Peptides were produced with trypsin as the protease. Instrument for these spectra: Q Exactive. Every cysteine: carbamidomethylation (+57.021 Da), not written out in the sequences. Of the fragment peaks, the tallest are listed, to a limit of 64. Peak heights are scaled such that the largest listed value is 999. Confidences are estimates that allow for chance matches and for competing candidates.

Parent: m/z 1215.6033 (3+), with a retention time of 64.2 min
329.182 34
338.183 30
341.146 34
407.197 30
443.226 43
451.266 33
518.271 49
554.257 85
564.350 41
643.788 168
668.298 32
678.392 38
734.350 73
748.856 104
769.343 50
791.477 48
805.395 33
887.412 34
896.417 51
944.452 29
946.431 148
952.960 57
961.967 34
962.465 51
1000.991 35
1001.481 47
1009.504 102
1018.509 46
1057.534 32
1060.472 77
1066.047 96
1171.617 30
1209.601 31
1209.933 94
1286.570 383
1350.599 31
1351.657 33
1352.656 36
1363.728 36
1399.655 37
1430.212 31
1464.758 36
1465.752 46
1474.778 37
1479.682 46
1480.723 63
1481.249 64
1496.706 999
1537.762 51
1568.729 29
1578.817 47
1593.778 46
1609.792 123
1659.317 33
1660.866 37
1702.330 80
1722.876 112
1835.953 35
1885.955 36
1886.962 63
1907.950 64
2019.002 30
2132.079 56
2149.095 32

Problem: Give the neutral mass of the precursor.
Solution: 3643.788 Da, which is the difference m/z − 1.00728 multiplied by 3.

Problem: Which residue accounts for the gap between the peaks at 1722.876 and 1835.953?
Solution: Difference 113.077, in line with leucine or isoleucine (L/I) (residue mass 113.084).

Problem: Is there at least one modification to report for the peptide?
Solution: Nope.

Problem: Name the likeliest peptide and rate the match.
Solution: QISNQNTNDTELNISHILIPLPENPDQAQMEK
Probability correct: 99%

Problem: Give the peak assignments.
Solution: 407.20 y3; 734.35 y6; 946.43 y8; 1060.47 y9; 1286.57 y11; 643.79 y11²⁺; 1399.66 y12; 1496.71 y13; 748.86 y13²⁺; 1609.79 y14; 805.40 y14²⁺; 1722.88 y15; 1835.95 y16; 1430.21 y25²⁺; 1537.76 y27²⁺; 1702.33 y30²⁺; 329.18 b3; 443.23 b4; 961.97 b17²⁺; 1018.51 b18²⁺; 2149.10 b19; 1479.68 y13-NH3; 554.26 b5-NH3; 668.30 b6-NH3; 769.34 b7-NH3; 1568.73 b14-NH3; 896.42 b16-H2O²⁺; 952.96 b17-H2O²⁺; 1009.50 b18-H2O²⁺; 2132.08 b19-NH3; 1066.05 b19-H2O²⁺; 1209.60 p-H2O³⁺; 1209.93 p-NH3³⁺; 338.18 ISH internal; 341.15 PEN internal; 451.27 ISHI internal; 962.47 b17²⁺ 13C

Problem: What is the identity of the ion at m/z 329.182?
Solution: That peak, m/z 329.182, is b3: the first 3 residues (QIS), charge 1+.

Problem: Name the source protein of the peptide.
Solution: Chaperone SurA (surA, Q7N8V5), residues 163 to 194.